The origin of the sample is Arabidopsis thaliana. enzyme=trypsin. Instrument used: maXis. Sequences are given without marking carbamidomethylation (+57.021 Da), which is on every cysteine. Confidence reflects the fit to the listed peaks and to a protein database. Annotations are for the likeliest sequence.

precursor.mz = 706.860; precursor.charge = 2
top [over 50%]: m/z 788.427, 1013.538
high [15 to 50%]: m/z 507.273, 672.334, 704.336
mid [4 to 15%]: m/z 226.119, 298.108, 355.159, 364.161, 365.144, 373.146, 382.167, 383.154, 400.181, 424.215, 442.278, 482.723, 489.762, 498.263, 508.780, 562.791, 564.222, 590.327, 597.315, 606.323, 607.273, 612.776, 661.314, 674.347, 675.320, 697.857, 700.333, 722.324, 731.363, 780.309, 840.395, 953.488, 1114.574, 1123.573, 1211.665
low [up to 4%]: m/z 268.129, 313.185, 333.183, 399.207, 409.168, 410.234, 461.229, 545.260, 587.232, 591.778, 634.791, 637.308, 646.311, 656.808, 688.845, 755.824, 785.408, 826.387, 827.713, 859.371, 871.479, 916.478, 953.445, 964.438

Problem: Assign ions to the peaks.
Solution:
| m/z | ion |
|---|---|
| 1013.538 | y10 |
| 788.427 | y8 |
| 507.273 | y10²⁺ |
| 704.336 | b7-H2O |
| 606.323 | y12²⁺ |
| 597.315 | y12-H2O²⁺ |
| 382.167 | b4-H2O |
| 1114.574 | y11 |
| 400.181 | b4 |
| 383.154 | b4-NH3 |
| 498.263 | y10-H2O²⁺ |
| 590.327 | y6 |
| 674.347 | y7-NH3 |
| 697.857 | p-H2O²⁺ |
| 226.119 | internal PQ |
| 333.183 | y3 |
| 916.478 | y9 |

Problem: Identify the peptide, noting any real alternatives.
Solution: SNPTPQPTSVAASR
Posterior probability: 99%

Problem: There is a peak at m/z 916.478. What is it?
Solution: The signal at m/z 916.478 is annotated y9: the last 9 residues (QPTSVAASR), charge 1+.

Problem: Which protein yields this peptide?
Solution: FAM63A-like protein (DUF544) (At4g11860, Q8LE63), residues 632 to 645; it is shared, with other genes numbering 1.

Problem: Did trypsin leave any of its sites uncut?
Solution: No.

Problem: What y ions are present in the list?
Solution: y3, y6, y8, y9, y10, y11 and y12.